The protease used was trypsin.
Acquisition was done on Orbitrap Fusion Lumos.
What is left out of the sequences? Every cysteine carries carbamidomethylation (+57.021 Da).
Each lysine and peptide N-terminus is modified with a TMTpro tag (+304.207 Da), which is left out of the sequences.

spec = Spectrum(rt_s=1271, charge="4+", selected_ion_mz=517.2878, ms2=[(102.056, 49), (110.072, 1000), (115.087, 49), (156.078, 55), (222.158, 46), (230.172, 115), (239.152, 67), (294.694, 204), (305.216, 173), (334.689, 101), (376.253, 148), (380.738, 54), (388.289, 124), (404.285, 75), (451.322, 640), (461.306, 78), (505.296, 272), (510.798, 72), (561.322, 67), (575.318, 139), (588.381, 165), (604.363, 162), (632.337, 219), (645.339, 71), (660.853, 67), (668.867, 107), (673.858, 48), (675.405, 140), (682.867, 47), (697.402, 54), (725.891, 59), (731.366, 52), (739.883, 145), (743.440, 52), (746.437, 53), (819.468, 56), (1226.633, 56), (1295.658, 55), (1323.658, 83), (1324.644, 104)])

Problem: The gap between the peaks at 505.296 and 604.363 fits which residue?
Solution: Observed difference: 99.067. Matching residue: valine (V). Residue mass: 99.068.

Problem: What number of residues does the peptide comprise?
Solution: The peptide has 12 residues.

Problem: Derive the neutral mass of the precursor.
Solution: 2065.122 Da, the result of (m/z minus 1.00728) times 4.

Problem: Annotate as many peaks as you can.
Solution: 451.322 -> y1, 588.381 -> y2, 294.694 -> y2^2+, 376.253 -> b1, 505.296 -> b2, 604.363 -> b3, 380.738 -> b4^2+, 510.798 -> b6^2+, 575.318 -> b7^2+, 632.337 -> b8^2+, 682.867 -> b9^2+, 739.883 -> b10^2+, 743.440 -> b4-NH3, 673.858 -> b9-H2O^2+, 731.366 -> b10-NH3^2+, 102.056 -> immonium E, 110.072 -> immonium H, 305.216 -> whole tag

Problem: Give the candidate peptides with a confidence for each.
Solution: AEVRPYENTNHK
Confidence: very strong, 99%

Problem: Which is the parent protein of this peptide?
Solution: Palmdelphin (Palmd, Q9JHU2), residues 486 to 497.

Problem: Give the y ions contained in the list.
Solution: y1 and y2.